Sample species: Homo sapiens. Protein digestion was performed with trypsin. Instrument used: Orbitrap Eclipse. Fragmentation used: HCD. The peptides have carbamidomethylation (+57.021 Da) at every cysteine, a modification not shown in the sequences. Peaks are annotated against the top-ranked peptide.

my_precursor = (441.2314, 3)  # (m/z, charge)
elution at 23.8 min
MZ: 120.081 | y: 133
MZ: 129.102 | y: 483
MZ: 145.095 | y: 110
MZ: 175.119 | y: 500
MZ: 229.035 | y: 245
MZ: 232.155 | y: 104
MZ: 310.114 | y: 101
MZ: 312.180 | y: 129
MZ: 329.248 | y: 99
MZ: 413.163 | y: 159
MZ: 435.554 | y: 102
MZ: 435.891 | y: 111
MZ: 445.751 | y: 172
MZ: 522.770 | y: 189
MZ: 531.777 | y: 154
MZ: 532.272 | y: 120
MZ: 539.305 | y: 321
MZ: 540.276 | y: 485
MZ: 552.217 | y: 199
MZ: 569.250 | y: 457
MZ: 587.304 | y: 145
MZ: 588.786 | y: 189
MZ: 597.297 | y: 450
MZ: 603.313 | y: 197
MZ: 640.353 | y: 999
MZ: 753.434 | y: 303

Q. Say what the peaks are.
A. y1 = 175.119, y2 = 312.180, y4 = 539.305, y5 = 640.353, y6 = 753.434, y7²⁺ = 445.751, y9²⁺ = 531.777, y10²⁺ = 597.297, b5 = 569.250, y9-H2O²⁺ = 522.770, y10-NH3²⁺ = 588.786, b5-NH3 = 552.217, prec-NH3³⁺ = 435.554, internal GDH = 310.114, prec-NH3³⁺ iso1 = 435.891

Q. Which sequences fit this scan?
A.
1. KMGDHLTNLHR (0.99)

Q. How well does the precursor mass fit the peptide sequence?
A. The expected m/z is 441.2313, making the error +0.2 ppm.

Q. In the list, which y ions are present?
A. y1, y2, y4, y5, y6, y7, y9 and y10.

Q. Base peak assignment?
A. m/z 640.353 is y5: the last 5 residues (TNLHR), charge 1+.